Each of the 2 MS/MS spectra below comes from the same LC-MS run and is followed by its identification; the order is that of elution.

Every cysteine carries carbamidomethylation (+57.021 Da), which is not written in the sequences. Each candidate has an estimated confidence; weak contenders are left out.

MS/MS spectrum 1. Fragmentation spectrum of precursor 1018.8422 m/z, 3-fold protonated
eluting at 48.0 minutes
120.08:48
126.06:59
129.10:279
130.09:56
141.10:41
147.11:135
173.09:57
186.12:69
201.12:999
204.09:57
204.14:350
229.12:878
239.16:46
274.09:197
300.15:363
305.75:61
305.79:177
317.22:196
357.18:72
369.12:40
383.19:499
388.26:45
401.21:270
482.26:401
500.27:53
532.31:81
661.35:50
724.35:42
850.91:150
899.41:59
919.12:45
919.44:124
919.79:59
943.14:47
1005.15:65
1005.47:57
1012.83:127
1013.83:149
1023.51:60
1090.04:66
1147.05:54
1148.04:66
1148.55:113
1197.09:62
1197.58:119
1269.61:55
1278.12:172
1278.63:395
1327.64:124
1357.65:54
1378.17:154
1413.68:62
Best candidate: DLATVYVDVLKDSGRDYVSQFEGSALGK with a sodium ion in place of a proton (+21.982 Da); the site is not settled
Match confidence: 0.90
Other candidates: none in contention
Measured neutral mass: 3053.505 Da
Matched peaks: [(147.11, "y1 +K"), (204.14, "y2 +G"), (317.22, "y3 +L"), (388.26, "y4 +A"), (532.31, "y6 +GS"), (661.35, "y7 +E"), (1023.51, "y10 +SQF"), (850.91, "y16^2"), (1147.05, "y21^2"), (1278.12, "y23^2 +YV"), (1327.64, "y24^2 +V"), (1378.17, "y25^2 +T"), (919.12, "y25^3"), (1413.68, "y26^2 +A"), (229.12, "b2 +DL"), (300.15, "b3 +A"), (401.21, "b4 +T"), (500.27, "b5 +V"), (899.41, "b8 +YVD(na)"), (1197.58, "b21^2"), (129.10, "y1-H2O"), (130.09, "y1-NH3"), (186.12, "y2-H2O"), (919.44, "y9-NH3"), (1269.61, "y23-NH3^2"), (383.19, "b4-H2O"), (482.26, "b5-H2O"), (201.12, "a2"), (1012.83, "precursor-H2O^3"), (173.09, "AT internal"), (120.08, "Imm-F"), (1278.63, "y23^2 M+1")]

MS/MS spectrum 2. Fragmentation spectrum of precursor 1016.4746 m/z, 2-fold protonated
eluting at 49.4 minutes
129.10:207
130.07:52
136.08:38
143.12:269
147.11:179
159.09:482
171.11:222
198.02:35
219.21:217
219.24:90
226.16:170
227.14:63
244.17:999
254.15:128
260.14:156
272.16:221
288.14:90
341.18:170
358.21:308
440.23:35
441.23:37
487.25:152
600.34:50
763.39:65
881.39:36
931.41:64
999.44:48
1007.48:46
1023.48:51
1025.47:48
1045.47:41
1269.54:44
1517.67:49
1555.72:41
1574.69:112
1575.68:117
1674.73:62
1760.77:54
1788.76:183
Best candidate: GITWGEETLMEYLENPK and a sodium ion in place of a proton (+21.982 Da), position not fixed by the fragments
Match confidence: 0.90
Other candidates: none in contention
Measured neutral mass: 2030.935 Da
Matched peaks: [(147.11, "y1 +K"), (244.17, "y2 +P"), (358.21, "y3 +N"), (487.25, "y4 +E"), (600.34, "y5 +L"), (763.39, "y6 +Y"), (1023.48, "y8 +ME"), (1517.67, "y12"), (1574.69, "y13 +G"), (1760.77, "y14 +W"), (931.41, "y15^2 +T"), (171.11, "b2 +GI"), (272.16, "b3 +T"), (1269.54, "b11"), (1674.73, "b14 +YLE"), (1788.76, "b15 +N"), (129.10, "y1-H2O"), (226.16, "y2-H2O"), (227.14, "y2-NH3"), (341.18, "y3-NH3"), (254.15, "b3-H2O"), (440.23, "b4-H2O"), (143.12, "a2"), (136.08, "Imm-Y"), (159.09, "Imm-W"), (1575.68, "y13 M+1")]

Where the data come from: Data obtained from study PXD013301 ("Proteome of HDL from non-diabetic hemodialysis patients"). The sample was sourced from Homo sapiens. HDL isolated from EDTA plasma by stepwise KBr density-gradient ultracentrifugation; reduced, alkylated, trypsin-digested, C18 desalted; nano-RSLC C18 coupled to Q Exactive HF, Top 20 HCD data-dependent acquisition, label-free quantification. Sample conditions: material: HDL from plasma; clinical group: healthy control (potential kidney donor). Cleavage enzyme: trypsin.